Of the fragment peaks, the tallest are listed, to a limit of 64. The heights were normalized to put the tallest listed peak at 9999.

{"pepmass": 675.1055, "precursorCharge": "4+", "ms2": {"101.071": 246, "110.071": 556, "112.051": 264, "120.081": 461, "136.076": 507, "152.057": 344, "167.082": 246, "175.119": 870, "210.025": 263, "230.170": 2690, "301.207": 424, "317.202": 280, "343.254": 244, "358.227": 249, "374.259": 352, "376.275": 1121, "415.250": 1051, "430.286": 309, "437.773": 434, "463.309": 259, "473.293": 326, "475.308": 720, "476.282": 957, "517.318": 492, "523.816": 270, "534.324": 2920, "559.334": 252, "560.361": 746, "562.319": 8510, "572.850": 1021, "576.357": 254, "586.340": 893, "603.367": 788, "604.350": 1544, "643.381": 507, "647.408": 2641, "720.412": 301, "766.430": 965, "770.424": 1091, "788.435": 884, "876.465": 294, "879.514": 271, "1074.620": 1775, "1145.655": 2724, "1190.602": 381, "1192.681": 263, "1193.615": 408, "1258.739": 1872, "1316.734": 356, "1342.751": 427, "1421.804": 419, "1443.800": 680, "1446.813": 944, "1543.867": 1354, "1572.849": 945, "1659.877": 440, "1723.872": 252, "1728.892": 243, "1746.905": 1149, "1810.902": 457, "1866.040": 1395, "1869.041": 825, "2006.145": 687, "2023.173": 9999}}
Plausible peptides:
#1 (tmt)-SISSPSVSSETM(ox)DK(tmt)PVDLSTR (confidence 90%)
Monoisotopic mass: 2696.3944 Da | Precursor error: -0.6 ppm | Matched intensity: 24% | Backbone bonds with an ion: 11 of 20 | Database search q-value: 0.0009 | Observed mass: 2696.393 Da
Annotated peaks: 230.170 -> intact tag, 604.350 -> b4, 1746.905 -> y14-CH4SO, 770.424 -> b6-H2O, 572.850 -> y8^2, 476.282 -> y4, 1572.849 -> y12-CH4SO, 586.340 -> b4-H2O, 788.435 -> b6, 175.119 -> y1, 1443.800 -> y11-CH4SO, 517.318 -> b3, 1810.902 -> y14, 1659.877 -> y13-CH4SO, 1342.751 -> y10-CH4SO, 1190.602 -> b10, 430.286 -> b2, 317.202 -> b1, 576.357 -> a4, 1723.872 -> y13

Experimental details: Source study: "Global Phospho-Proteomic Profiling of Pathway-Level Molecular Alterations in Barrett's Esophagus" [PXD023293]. The material is from Homo sapiens. The sample: material: esophageal biopsy; multiplexed: Barrett's esophagus, paired adjacent normal and non-Barrett's control biopsies. Peptides were generated by digestion with trypsin. Acquisition instrument: Q Exactive HF-X. Processing: isotope clusters collapsed and converted to charge 1; other peaks left as measured.